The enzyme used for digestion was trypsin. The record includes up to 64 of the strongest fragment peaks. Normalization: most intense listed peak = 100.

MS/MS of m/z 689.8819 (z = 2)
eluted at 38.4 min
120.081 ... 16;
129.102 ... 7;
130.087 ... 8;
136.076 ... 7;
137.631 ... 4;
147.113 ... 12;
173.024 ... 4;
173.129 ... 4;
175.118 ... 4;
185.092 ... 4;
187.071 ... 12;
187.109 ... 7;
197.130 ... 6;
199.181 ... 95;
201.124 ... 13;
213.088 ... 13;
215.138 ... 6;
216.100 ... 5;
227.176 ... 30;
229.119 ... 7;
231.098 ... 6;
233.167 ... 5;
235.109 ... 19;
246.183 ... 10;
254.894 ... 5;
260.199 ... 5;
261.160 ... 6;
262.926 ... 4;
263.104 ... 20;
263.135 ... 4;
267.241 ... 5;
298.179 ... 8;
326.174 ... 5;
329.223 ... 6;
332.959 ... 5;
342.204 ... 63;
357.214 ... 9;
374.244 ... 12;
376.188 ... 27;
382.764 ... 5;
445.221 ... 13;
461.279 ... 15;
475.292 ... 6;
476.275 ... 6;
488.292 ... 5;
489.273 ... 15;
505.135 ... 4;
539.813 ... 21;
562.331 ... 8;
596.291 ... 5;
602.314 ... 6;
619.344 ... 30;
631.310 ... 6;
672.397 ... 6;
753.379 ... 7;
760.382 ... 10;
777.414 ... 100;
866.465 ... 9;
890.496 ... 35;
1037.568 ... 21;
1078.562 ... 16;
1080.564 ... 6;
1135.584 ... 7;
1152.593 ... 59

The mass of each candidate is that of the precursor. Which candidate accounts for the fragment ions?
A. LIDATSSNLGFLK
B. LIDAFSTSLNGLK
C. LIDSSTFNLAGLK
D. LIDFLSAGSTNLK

Select D (LIDFLSAGSTNLK). In terms of matched b and y ions, the counts are 6 for A, 6 for B, 6 for C and 12 for D.

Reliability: high
Fragment annotation:
147.113,y1
260.199,y2
374.244,y3
475.292,y4
619.344,y6
777.414,y8
890.496,y9
1037.568,y10
1152.593,y11
227.176,b2
342.204,b3
489.273,b4
129.102,y1-18
130.087,y1-17
357.214,y3-17
602.314,y6-17
760.382,y8-17
199.181,a2
461.279,a4
173.129,internal LS-28
201.124,internal LS
216.100,internal TN
229.119,internal ID
233.167,internal FL-28
235.109,internal DF-28
261.160,internal FL
263.104,internal DF
376.188,internal IDF
120.081,immonium F